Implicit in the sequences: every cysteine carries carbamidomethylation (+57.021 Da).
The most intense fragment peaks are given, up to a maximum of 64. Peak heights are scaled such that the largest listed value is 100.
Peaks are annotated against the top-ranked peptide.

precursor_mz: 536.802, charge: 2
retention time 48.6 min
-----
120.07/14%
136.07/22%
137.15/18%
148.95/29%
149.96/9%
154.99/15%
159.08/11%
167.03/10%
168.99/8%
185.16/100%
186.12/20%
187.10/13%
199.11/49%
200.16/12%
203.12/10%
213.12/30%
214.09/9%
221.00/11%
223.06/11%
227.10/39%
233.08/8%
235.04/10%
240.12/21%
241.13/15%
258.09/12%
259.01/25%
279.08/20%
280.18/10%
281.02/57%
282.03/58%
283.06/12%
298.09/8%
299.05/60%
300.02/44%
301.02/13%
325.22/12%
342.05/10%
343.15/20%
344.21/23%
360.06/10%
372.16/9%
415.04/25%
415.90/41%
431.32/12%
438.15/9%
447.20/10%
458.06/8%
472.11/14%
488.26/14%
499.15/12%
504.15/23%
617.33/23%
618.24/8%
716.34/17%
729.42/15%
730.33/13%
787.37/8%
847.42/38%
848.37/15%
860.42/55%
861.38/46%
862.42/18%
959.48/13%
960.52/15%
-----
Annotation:
y1 +K[Label:13C(6)15N(2)] 154.99
y3 +GI 325.22
y4 +F 472.11
y6 +EQ 729.42
y7 +M 860.42
y8 +V 959.48
b2 +LV 213.12
b3 +M 344.21
b7-H2O 787.37
a2 185.16
F immonium 120.07
What it could be:
#1 LVMEQFGIK[Label:13C(6)15N(2)] - 99%
Mods: a heavy SILAC label on K9
Calculated monoisotopic mass: 1071.5878 Da
Explained intensity: 22%
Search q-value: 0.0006

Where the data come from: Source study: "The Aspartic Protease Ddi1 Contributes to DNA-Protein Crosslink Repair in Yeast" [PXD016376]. The sample under study is from Saccharomyces cerevisiae. The sample: material: chromatin fraction. The proteins had been digested by trypsin. Instrument and fragmentation method: Orbitrap Fusion, HCD. Fragment masses are of low resolution, good to about 0.5 m/z.